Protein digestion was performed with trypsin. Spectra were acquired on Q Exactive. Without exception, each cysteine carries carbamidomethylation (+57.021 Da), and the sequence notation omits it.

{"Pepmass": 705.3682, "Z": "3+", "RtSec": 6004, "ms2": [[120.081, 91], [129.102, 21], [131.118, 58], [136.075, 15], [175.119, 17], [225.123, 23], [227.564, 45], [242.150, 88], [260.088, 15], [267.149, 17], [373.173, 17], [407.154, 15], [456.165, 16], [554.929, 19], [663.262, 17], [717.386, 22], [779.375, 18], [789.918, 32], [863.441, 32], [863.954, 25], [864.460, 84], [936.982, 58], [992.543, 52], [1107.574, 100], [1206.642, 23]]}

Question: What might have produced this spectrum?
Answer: LQFFSGDLVDKFSEIAAAR, 0.99

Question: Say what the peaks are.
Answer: 120.081 immonium F, 175.119 y1, 225.123 b2-NH3, 242.150 b2, 260.088 internal SGD, 373.173 internal SGDL, 407.154 internal FSGD, 717.386 y7, 789.918 y15 2+, 863.441 y16 2+, 863.954 b15 2+, 864.460 y8, 936.982 y17 2+, 992.543 y9, 1107.574 y10, 1206.642 y11

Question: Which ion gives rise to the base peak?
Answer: m/z 1107.574, ion y10, the last 10 residues (DKFSEIAAAR), charge 1+.

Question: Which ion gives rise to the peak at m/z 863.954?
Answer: Peak m/z 863.954 -> b15 2+: the first 15 residues (LQFFSGDLVDKFSEI), charge 2+.

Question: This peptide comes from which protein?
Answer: Metalloenzyme domain-containing protein (LOC101251587, A0A3Q7GRC6), residues 453 to 471.

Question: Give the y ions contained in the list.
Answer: y1, y7, y8, y9, y10, y11, y15, y16 and y17.